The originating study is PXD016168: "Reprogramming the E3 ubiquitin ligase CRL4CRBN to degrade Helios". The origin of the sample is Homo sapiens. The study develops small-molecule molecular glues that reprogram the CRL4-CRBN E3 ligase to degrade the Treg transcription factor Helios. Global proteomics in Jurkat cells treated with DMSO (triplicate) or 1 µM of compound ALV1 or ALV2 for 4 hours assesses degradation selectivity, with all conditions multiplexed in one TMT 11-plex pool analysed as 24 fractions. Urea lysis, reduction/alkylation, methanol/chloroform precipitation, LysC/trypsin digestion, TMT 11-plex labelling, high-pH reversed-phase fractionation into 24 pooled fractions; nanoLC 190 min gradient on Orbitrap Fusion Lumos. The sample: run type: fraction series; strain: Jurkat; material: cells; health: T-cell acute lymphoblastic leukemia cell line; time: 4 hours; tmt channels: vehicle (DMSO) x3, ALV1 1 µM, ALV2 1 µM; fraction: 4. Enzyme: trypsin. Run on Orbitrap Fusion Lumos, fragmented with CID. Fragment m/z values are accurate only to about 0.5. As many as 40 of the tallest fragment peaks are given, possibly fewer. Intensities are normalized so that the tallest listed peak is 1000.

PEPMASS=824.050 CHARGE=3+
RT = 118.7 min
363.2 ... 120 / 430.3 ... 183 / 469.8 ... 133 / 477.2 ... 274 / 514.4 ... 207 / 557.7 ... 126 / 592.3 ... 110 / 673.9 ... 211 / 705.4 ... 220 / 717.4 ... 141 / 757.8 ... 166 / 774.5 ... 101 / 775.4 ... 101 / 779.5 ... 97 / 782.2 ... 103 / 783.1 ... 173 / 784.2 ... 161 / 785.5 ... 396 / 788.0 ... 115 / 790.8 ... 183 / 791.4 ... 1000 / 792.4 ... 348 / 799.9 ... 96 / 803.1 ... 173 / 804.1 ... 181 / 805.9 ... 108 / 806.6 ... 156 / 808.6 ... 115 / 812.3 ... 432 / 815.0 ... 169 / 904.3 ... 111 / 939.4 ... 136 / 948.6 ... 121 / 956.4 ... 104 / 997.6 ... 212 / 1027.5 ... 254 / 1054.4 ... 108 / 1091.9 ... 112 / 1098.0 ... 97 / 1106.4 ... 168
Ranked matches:
#1 (tmt)-LSPPSSSAASS(ph)YSFSDLNSTR - possible, 60%
#2 (tmt)-LSPPSSSAAS(ph)SYSFSDLNSTR - unlikely, 20%
#3 (tmt)-LSPPSSSAASSYS(ph)FSDLNSTR - unlikely, 10%
The fragments leave the site open.
From protein: Emerin (EMD, P50402); Measured neutral mass: 2469.128 Da
Peak assignments under the best match:
363.2 ... 120 <y3> / 430.3 ... 183 <b2> / 469.8 ... 133 <unknown> / 477.2 ... 274 <y4> / 514.4 ... 207 <unknown> / 557.7 ... 126 <unknown> / 592.3 ... 110 <b11-H3PO4²⁺> / 673.9 ... 211 <b12-H3PO4²⁺> / 705.4 ... 220 <y6> / 717.4 ... 141 <b13-H3PO4²⁺> / 757.8 ... 166 <unknown> / 774.5 ... 101 <unknown> / 775.4 ... 101 <unknown> / 779.5 ... 97 <unknown> / 782.2 ... 103 <unknown> / 783.1 ... 173 <unknown> / 784.2 ... 161 <unknown> / 785.5 ... 396 <unknown> / 788.0 ... 115 <y15-H3PO4²⁺> / 790.8 ... 183 <b14-H3PO4²⁺> / 791.4 ... 1000 <p-H3PO4³⁺> / 792.4 ... 348 <y7> / 799.9 ... 96 <unknown> / 803.1 ... 173 <unknown> / 804.1 ... 181 <unknown> / 805.9 ... 108 <unknown> / 806.6 ... 156 <unknown> / 808.6 ... 115 <unknown> / 812.3 ... 432 <unknown> / 815.0 ... 169 <unknown> / 904.3 ... 111 <unknown> / 939.4 ... 136 <y8> / 948.6 ... 121 <b17-H3PO4²⁺> / 956.4 ... 104 <b8> / 997.6 ... 212 <b17²⁺> / 1027.5 ... 254 <b9> / 1054.4 ... 108 <b18²⁺> / 1091.9 ... 112 <unknown> / 1098.0 ... 97 <b19²⁺> / 1106.4 ... 168 <unknown>